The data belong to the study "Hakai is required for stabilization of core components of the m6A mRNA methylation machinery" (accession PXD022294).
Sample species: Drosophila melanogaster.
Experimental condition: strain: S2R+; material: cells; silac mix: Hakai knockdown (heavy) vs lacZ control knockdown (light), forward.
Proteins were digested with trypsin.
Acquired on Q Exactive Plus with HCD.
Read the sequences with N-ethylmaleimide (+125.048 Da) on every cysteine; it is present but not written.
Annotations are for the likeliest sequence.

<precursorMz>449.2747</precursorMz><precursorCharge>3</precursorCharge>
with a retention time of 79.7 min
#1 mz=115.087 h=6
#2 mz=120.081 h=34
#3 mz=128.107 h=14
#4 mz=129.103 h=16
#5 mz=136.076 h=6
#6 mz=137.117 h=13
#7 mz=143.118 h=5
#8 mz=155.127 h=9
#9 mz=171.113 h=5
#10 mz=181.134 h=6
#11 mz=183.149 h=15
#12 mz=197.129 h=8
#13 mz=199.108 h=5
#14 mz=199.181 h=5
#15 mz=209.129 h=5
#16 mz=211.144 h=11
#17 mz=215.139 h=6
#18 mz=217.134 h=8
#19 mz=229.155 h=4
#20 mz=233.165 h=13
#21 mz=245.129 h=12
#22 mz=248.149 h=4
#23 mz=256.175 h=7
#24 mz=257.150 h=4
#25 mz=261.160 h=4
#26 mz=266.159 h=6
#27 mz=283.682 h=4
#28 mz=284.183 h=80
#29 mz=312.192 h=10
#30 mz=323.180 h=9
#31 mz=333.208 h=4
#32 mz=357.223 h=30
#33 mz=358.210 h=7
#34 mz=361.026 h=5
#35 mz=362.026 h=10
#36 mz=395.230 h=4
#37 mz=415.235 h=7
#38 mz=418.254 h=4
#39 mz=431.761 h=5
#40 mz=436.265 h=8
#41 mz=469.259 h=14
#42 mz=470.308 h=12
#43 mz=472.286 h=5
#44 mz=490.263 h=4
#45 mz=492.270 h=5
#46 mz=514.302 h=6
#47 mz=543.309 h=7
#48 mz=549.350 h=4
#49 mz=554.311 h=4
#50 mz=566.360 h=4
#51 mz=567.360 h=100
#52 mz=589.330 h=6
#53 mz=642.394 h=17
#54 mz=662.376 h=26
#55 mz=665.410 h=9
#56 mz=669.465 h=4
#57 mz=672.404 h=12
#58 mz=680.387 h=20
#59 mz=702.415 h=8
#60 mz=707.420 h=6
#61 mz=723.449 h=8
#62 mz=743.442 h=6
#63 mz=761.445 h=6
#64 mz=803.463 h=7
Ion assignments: 155.127 (y1+) | 256.175 (y2+) | 357.223 (y3+) | 470.308 (y4+) | 567.360 (y5+) | 284.183 (y5++) | 723.449 (y7+) | 266.159 (b2+) | 680.387 (b6+) | 137.117 (y1-H2O+) | 549.350 (y5-H2O+) | 248.149 (b2-H2O+) | 492.270 (b4-H2O+) | 662.376 (b6-H2O+) | 761.445 (b7-H2O+) | 143.118 (internal LG-CO) | 171.113 (internal LG) | 183.149 (internal PI-CO) | 197.129 (internal VP) | 211.144 (internal PI) | 215.139 (internal IT) | 217.134 (internal PF-CO) | 233.165 (internal FL-CO) | 245.129 (internal PF) | 261.160 (internal FL) | 312.192 (internal PIT) | 358.210 (internal PFL) | 415.235 (internal PFLG) | 514.302 (internal PFLGV) | 120.081 (immonium F)
Peptide: EK(+8.01)PFLGVPITTK(+8.01) (high)
Mods: a heavy SILAC label on K2 and a heavy SILAC label on K12
Formula: C51[13C]12H104N10[15N]4O17
Calculated mass: 1344.7988 Da
Explained intensity: 67%
Cleavages seen: 8 of 11
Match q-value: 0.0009
Protein's organism: Drosophila melanogaster